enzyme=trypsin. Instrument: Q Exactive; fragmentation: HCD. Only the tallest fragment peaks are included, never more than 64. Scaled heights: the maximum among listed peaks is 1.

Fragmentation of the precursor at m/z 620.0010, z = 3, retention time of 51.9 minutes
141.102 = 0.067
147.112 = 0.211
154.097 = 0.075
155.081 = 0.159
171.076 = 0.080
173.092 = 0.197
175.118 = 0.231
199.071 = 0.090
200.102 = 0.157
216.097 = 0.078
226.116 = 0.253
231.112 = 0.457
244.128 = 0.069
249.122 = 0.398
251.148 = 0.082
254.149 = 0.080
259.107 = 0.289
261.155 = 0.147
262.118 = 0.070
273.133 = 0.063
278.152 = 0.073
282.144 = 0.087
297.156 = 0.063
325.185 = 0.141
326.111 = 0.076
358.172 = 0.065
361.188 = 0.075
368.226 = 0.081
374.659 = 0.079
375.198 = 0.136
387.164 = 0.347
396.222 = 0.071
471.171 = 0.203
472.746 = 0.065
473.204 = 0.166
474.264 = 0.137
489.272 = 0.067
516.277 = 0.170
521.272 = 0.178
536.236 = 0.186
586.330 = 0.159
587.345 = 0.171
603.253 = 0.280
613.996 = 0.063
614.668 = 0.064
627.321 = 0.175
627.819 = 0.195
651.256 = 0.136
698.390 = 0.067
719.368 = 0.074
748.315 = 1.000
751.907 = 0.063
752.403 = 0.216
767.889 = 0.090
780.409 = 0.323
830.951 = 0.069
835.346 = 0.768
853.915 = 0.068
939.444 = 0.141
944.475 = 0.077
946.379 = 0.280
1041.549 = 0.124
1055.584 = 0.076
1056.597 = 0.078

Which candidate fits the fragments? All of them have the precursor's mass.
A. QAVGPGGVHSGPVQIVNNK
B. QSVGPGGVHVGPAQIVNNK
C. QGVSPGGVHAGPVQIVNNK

A

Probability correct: 0.99
Ion assignments: 147.112 y1, 200.102 b2, 244.128 y2-NH3, 254.149 internal VGP, 261.155 y2, 282.144 b3-NH3, 325.185 internal PVQ, 358.172 y3-NH3, 375.198 y3, 474.264 y4, 587.345 y5, 613.996 precursor-H2O³⁺, 627.321 b14-H2O²⁺, 627.819 b14-NH3²⁺, 698.390 y6-NH3, 751.907 y15²⁺, 780.409 y16²⁺, 1055.584 y10